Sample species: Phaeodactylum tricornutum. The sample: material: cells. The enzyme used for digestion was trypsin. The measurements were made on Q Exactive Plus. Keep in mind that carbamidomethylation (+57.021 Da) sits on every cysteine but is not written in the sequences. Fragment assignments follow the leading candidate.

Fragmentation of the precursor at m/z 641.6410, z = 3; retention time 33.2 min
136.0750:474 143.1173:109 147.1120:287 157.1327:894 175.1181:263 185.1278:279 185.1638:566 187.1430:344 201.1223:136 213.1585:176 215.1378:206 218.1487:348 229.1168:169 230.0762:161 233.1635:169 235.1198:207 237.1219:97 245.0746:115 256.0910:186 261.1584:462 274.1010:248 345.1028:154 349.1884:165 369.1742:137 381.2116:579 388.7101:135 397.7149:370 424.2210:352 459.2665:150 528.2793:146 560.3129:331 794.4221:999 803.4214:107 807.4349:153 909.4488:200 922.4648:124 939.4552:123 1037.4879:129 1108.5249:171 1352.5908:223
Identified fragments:
mz,ion
175.1181,y1
459.2665,y4
560.3129,y5
349.1884,y6^2
794.4221,y7
397.7149,y7^2
909.4488,y8
213.1585,b2
388.7101,y7-H2O^2
424.2210,b4-H2O
185.1638,a2
256.0910,internal-DGT-H2O
274.1010,internal-DGT
345.1028,internal-DND
Possible identities:
1) VLDNDADGTIDPHTGLNR	90%
Modified residues: none; Elemental formula: C79H127N25O31; Precursor error: -6.1 ppm; Share of listed intensity explained: 40%; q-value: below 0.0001; From protein: Diphosphomevalonate decarboxylase (PTTT1_LOCUS6093, A0A8J9SP24)